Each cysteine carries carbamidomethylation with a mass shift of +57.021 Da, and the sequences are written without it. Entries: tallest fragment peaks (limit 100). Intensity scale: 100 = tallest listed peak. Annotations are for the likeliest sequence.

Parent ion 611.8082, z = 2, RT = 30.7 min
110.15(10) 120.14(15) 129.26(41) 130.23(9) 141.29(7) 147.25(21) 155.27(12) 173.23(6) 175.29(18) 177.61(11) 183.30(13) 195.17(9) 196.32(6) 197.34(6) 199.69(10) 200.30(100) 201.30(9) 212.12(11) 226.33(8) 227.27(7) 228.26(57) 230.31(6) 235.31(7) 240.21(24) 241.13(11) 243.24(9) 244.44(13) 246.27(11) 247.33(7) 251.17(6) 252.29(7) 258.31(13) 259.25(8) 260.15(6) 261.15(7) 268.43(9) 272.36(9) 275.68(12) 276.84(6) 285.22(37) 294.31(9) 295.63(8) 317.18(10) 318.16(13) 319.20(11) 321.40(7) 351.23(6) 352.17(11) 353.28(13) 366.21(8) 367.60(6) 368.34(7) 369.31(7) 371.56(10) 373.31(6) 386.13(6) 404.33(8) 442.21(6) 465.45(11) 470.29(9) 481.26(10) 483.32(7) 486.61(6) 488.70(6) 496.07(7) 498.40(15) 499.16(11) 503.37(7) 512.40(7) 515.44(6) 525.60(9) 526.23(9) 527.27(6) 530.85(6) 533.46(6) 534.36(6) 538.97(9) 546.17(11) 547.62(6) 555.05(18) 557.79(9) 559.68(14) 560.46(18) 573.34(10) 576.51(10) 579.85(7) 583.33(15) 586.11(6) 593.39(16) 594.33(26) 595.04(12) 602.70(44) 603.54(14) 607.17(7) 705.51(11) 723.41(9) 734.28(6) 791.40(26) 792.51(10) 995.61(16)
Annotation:
147.25: y1
533.46: y4
995.61: y10
498.40: y10(2+)
555.05: y11(2+)
228.26: b2
285.22: b3
129.26: y1-18
258.31: y2-17
515.44: y4-18
200.30: a2
791.40: y8 or a9
602.70: precursor-18(2+)
120.14: immonium F
Likeliest peptide: NLGFGGGSEEKK (high)
Calculated mass: 1221.5990 Da
Mass error: +2.4 ppm
Matched intensity: 34%
Protein: Complexin-4 (Cplx4, Q80WM3)
Protein's organism: Mus musculus

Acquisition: Taxonomy: Mus musculus. The digest was prepared with trypsin. Instrument and fragmentation method: Orbitrap Fusion Lumos, HCD. Expect fragment mass errors of up to 0.5 m/z.